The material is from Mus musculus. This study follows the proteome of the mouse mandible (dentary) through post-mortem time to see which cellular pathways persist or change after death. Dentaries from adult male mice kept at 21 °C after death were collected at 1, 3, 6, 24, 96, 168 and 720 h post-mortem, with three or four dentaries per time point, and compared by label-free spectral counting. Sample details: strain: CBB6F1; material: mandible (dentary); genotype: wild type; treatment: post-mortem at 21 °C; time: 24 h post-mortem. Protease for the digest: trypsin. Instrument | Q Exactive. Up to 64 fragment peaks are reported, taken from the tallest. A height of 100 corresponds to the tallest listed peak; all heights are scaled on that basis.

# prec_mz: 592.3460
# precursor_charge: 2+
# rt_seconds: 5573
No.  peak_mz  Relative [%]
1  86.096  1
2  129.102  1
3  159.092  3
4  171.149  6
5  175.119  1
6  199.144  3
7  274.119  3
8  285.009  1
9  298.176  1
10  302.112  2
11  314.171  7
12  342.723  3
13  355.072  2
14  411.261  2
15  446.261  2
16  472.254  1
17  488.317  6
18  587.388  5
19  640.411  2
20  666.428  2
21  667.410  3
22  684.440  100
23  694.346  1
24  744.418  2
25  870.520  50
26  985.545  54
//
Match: VVDWPVTLVR
Conf.: 99%
Competing matches: none
Modified residues: none | Formula: C56H90N14O14 | Monoisotopic mass: 1182.6761 Da | Bonds covered: 6 of 9 | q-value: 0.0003 | Source protein: NADH dehydrogenase [ubiquinone] 1 beta subcomplex subunit 10 (Ndufb10, Q9DCS9) | Position in protein: 40-49 | Precursor neutral mass: 1182.677 Da | Termini: one end was not made by the enzyme | Stretches of unproven order: T7-V9
Explained peaks:
y1	175.119
y4	488.317
y5	587.388
y6	684.440
y6^2+	342.723
y7	870.520
y8	985.545
b2	199.144
b3	314.171
y6-18	666.428
y6-17	667.410
a2	171.149
internal DW-28	274.119
internal PVT	298.176
internal DW	302.112
internal PVTL	411.261
imm L/I	86.096
imm W	159.092